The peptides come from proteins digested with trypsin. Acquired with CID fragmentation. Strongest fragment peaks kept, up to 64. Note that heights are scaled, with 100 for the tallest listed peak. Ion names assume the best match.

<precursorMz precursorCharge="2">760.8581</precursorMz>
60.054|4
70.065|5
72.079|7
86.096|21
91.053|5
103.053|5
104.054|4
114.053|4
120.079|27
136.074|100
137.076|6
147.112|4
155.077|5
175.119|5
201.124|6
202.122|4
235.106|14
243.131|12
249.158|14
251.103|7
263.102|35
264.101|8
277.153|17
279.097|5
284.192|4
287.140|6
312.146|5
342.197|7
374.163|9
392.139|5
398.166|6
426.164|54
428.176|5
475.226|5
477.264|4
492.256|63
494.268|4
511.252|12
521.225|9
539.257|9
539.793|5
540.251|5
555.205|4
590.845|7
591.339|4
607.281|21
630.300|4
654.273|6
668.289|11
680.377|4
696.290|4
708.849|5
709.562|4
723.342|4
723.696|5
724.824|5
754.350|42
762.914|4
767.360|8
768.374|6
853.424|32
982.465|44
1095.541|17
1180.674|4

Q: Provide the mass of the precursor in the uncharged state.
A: 1519.702 Da; that is (m/z − 1.00728) times 2.

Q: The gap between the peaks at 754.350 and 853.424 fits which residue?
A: The residue matching the gap of 99.074 is valine (V), residue mass 99.068.

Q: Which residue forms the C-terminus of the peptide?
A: Arginine, R.

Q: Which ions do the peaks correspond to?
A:
imm(P) 70.065
imm(V) 72.079
imm(L/I) 86.096
imm(F) 120.079
imm(Y) 136.074
imm(Y) M+1 137.076
y1 175.119
a2 235.106
int(YI-CO) 249.158
int(DY-CO) 251.103
b2 263.102
int(YI) 277.153
int(DY) 279.097
a3 398.166
b3 426.164
y4-NH3 475.226
y4 492.256
a4 511.252
int(DYIE) 521.225
b4 539.257
y5 607.281
b5 668.289
y6 754.350
b6 767.360
y7 853.424
y8 982.465
y9 1095.541

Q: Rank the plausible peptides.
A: FDYIEVFDGPYR
How sure: firm